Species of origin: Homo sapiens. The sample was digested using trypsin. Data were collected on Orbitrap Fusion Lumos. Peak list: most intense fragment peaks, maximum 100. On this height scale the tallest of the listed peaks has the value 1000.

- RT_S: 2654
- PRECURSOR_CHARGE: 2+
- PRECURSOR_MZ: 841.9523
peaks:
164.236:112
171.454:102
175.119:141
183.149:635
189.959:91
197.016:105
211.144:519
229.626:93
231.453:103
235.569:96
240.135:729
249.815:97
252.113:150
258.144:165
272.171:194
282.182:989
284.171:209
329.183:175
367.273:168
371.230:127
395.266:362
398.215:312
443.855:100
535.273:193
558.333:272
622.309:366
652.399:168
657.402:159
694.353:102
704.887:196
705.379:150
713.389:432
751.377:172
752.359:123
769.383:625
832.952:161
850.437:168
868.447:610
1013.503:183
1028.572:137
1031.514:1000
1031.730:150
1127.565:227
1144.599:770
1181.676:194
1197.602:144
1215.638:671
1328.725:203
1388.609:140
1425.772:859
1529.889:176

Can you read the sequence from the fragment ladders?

The precursor ion at m/z 841.9523 carries charge 2+, so its neutral mass is 1681.890 Da.

y ions in order from the C-terminus, measured from water plus a proton (19.018):
y2 284.171: +265.153 = possibly H + K (order not shown)
y3 398.215: +114.044 = N
y4 535.273: +137.058 = H
y5 622.309: +87.036 = S
y6 769.383: +147.074 = F
y7 868.447: +99.064 = V
y8 1031.514: +163.067 = Y
y9 1144.599: +113.085 = L/I
y10 1215.638: +71.039 = A
y11 1328.725: +113.087 = L/I
y12 1425.772: +97.047 = P
Interval from the last y ion to the full peptide (MH+): 257.13 = possibly A + W, or E + K (order not shown)

b series, N-terminal end first, starting from the mass of a proton (1.007):
b2 258.144: +257.137 = possibly E + K, or R + T (order not shown)
b? 652.399: +394.255 = residues not identified by this step

Reading, N- to C-terminus: [gap 257.137]PLALYVFSHN[gap 265.153] (unresolved stretches are given as masses). Any L could be I.

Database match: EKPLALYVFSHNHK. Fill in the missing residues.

- EK: calculated 257.138, observed 257.137
- HK: calculated 265.154, observed 265.153
Calculated mass 1681.894 Da; observed 1681.890 Da.

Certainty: 0.99
Ions assigned: 183.15 is internal-PL-CO; 211.14 is internal-PL; 240.14 is b2-H2O+; 258.14 is b2+; 282.18 is internal-PLA; 284.17 is y2+; 395.27 is internal-PLAL; 398.22 is y3+; 535.27 is y4+; 558.33 is internal-PLALY; 622.31 is y5+; 652.40 is b6+; 657.40 is internal-PLALYV; 704.89 is y12-NH3++; 713.39 is y12++; 751.38 is y6-H2O+; 752.36 is y6-NH3+; 769.38 is y6+; 832.95 is precursor-H2O++; 850.44 is y7-H2O+; 868.45 is y7+; 1013.50 is y8-H2O+; 1031.51 is y8+; 1127.57 is y9-NH3+; 1144.60 is y9+; 1197.60 is y10-H2O+; 1215.64 is y10+; 1328.73 is y11+; 1425.77 is y12+